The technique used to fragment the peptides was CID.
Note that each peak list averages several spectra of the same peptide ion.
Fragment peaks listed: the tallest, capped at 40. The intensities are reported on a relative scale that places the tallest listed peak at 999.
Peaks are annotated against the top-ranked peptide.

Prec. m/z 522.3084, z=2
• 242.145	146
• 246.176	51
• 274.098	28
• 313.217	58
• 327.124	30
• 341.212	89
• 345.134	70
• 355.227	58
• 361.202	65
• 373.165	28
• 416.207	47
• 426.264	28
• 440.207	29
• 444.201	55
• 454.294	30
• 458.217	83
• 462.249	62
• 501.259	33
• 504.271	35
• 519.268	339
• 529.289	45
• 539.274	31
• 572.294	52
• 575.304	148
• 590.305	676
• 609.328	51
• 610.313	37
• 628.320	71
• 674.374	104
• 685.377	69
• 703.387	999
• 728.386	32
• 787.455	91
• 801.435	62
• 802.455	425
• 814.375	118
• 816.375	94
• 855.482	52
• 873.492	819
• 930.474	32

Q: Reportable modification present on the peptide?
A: No modification to report.

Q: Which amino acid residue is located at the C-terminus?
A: K (lysine).

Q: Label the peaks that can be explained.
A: 246.176: y2+; 361.202: y3+; 462.249: y4+; 519.268: y5+; 590.305: y6+; 703.387: y7+; 802.455: y8+; 873.492: y9+; 242.145: b3+; 341.212: b4+; 454.294: b5+; 501.259: y5-H2O+; 572.294: y6-H2O+; 685.377: y7-H2O+; 855.482: y9-H2O+; 313.217: a4+; 274.098: int GTD; 345.134: int AGTD; 355.227: int AVLA; 373.165: int GTDV

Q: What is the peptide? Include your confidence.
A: AVAVLAGTDVK (near certain)